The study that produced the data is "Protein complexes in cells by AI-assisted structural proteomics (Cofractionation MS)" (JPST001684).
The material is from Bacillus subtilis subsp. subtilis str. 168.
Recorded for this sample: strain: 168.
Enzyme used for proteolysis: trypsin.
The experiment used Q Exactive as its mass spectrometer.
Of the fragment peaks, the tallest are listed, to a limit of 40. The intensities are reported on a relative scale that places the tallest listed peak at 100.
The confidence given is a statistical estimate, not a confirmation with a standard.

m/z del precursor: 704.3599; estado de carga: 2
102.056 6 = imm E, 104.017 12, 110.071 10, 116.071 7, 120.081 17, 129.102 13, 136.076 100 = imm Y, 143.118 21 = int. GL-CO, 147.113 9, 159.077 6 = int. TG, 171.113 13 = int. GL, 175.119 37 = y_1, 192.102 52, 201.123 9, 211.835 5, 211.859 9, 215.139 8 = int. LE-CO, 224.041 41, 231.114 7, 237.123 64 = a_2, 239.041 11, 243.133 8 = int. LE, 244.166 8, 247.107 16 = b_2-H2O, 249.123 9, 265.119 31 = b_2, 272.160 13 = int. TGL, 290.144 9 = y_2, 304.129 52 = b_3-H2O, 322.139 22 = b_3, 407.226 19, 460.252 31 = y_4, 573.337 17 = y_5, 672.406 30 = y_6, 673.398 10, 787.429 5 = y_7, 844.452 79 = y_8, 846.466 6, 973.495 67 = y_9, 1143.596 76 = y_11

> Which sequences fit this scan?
{"YTGLEGDVLGIDR": "99%"}

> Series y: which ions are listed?
y1, y2, y4, y5, y6, y7, y8, y9 and y11.

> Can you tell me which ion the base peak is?
The peak at m/z 136.076 is the ion imm Y, which here means the immonium ion of tyrosine.

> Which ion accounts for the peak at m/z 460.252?
The ion at m/z 460.252 is y_4, corresponding to the last 4 residues (GIDR), charge 1+.